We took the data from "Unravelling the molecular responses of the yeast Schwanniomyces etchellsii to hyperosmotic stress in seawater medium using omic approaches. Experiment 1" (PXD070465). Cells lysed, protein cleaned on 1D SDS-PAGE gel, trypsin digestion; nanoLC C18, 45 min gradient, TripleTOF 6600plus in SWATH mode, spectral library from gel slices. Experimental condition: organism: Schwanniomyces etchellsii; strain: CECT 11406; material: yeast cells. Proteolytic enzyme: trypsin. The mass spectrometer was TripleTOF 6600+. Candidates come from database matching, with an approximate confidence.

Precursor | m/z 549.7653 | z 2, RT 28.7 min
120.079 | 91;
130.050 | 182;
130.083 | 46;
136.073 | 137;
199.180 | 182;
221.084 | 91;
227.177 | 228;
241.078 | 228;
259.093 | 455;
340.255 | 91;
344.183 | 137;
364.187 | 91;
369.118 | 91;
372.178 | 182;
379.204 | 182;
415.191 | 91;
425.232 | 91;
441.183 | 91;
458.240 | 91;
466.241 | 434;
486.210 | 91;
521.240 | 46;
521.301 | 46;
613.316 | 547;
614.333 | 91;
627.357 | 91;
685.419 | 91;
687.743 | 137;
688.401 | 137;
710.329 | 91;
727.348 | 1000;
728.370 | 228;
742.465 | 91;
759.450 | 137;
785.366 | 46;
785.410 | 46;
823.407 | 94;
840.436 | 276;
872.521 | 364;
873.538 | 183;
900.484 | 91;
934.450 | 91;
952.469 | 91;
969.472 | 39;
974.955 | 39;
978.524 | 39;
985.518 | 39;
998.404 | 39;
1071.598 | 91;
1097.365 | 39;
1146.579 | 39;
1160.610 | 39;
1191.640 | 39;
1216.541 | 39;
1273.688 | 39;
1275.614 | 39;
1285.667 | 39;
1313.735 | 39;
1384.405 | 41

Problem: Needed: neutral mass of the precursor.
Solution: Multiplying (m/z − 1.00728) by 2 gives a neutral mass of 1097.516 Da.

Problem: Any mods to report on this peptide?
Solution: Yes, modified as follows: acetylation on the N-terminus.

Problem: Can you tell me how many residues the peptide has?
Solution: 9 residues long.

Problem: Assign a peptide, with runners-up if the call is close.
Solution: [Acetyl]-SELNFSGFR
P(correct): 0.99

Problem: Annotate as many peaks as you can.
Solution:
y6: 727.348
y5: 613.316
b2: 259.093
y4: 466.241
y7: 840.436
b2-H2O: 241.078
b1: 130.050
b3: 372.178
y3: 379.204
a3: 344.183
y7-NH3: 823.407
immonium F: 120.079
y6-NH3: 710.329
y8: 969.472